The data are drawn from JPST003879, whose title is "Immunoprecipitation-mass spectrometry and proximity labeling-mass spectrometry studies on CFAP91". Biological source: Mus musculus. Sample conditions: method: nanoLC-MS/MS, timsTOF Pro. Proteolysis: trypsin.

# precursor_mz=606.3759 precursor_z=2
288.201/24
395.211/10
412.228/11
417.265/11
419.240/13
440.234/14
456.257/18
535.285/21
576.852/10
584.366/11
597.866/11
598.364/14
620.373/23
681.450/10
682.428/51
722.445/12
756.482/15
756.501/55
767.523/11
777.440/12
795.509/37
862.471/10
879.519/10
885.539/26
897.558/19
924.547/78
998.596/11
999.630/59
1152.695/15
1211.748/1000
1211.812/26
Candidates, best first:
  [+57.0215]-RLELILELR (65%)
Fragment ions: parent at 1211.748 | b7 at 924.547 | y6 at 756.501 | b5 at 682.428 | b6 at 795.509 | y7 at 885.539 | y2 at 288.201 | b3 at 456.257 | parent-NH3^2+ isotope at 598.364 | parent-NH3^2+ at 597.866